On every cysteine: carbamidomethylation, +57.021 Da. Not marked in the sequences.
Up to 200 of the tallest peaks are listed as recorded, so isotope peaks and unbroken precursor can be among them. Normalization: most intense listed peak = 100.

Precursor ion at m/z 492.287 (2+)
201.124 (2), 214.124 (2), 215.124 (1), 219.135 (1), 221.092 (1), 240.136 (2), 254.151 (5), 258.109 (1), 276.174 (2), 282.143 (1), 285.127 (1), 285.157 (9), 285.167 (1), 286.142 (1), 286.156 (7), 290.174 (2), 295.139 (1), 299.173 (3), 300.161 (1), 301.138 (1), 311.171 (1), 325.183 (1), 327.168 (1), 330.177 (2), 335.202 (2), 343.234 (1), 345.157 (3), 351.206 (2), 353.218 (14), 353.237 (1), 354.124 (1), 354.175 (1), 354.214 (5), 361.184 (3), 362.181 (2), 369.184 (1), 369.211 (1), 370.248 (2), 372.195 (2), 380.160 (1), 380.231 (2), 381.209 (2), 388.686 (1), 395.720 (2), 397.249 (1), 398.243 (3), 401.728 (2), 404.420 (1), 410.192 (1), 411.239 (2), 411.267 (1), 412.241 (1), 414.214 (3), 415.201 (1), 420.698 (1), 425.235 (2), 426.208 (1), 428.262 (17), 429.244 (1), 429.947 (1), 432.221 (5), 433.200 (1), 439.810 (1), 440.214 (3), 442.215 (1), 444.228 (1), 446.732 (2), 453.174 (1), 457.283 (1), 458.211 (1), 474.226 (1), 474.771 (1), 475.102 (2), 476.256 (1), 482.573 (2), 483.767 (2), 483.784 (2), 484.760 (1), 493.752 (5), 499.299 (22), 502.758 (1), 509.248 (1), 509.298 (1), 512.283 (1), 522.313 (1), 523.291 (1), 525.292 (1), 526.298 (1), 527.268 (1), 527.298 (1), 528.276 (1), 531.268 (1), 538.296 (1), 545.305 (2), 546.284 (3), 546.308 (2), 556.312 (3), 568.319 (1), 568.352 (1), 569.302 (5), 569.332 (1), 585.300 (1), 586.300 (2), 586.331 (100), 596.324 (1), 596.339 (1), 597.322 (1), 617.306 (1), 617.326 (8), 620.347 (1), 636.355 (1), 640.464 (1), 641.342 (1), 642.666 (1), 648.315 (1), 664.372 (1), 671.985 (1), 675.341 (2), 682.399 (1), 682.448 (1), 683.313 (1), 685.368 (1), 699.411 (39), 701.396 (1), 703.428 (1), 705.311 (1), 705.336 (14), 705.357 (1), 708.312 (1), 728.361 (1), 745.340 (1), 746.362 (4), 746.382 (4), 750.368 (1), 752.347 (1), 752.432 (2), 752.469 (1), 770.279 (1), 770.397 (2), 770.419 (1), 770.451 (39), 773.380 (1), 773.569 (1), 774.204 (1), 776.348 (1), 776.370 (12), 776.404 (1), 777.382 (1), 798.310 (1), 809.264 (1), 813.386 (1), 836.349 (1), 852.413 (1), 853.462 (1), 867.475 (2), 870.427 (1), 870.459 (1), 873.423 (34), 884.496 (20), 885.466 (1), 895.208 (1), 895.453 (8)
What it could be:
- VNAISAGPVR [0.99]
Chemical formula: C42H74N14O13
Theoretical neutral mass: 982.5560 Da
Explained intensity: 52%
Bonds covered: 6 of 9
From protein: Enoyl-[acyl-carrier-protein] reductase [NADH] (fabI-2, Q57A95)
Residues: 185-194
Precursor neutral mass: 982.559 Da
Peak annotations:
428.262,y4
499.299,y5
586.331,y6
699.411,y7
770.451,y8
884.496,y9
285.157,b3
398.243,b4
556.312,b6
354.214,y3-NH3
411.239,y4-NH3
568.319,y6-H2O
569.302,y6-NH3
682.399,y7-NH3
752.432,y8-H2O
867.475,y9-NH3
380.231,b4-H2O
381.209,b4-NH3
538.296,b6-H2O
370.248,a4
483.767,parent-NH3++
201.124,IS internal
254.151,GPV internal
299.173,NAI internal
412.241,y4-NH3 isotope

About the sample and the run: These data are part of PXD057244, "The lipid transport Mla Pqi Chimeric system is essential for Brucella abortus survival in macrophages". Taxonomy: Brucella abortus. Recorded for this sample: material: cell lysate; extract: Strep-tag affinity pull-down of MpcA (MagStrep XT beads). Proteolysis was carried out with trypsin. Spectrometer: timsTOF Pro.